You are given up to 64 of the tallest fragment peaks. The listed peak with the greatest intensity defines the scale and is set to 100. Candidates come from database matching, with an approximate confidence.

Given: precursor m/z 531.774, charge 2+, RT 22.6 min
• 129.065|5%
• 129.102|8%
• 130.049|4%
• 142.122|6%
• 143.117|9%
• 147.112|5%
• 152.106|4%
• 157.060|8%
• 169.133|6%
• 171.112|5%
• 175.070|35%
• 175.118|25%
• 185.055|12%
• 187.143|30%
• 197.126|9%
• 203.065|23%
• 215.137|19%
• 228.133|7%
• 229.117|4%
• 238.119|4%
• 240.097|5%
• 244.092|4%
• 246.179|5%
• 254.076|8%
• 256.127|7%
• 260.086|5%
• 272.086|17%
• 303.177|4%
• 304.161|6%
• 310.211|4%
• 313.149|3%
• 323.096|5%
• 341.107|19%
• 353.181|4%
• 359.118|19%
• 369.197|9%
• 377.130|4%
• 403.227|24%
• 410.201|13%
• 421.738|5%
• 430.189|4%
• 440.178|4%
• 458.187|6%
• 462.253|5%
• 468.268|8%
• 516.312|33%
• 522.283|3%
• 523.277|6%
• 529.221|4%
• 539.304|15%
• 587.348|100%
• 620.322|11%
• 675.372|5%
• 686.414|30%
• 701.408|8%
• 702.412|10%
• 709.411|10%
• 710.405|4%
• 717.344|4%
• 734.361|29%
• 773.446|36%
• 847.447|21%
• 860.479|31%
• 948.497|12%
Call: DSSSVAIVER
Estimated confidence: 99%
Monoisotopic mass: 1061.5353 Da
Protein's organism: Caenorhabditis elegans
Precursor neutral mass: 1061.533 Da
Residues whose order the peaks leave open: D1-S2
Peaks accounted for: {"143.117": "internal VA-CO", "171.112": "internal VA", "175.070": "a2", "175.118": "y1", "185.055": "b2-H2O", "203.065": "b2", "229.117": "internal VE", "272.086": "b3-H2O", "304.161": "y2", "359.118": "b4-H2O", "377.130": "b4", "403.227": "y3", "421.738": "y8-H2O²⁺", "458.187": "b5-H2O", "516.312": "y4", "529.221": "b6-H2O", "587.348": "y5", "686.414": "y6", "773.446": "y7", "860.479": "y8"}

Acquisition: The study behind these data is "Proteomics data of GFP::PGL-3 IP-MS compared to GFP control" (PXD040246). Taxonomy: Caenorhabditis elegans. Conditions of this sample: material: embryos; treatment: heat stress (26 °C); extract: GFP-Trap immunoprecipitation. The digest was prepared with trypsin. Spectra from Orbitrap Exploris 480, fragmentation method HCD.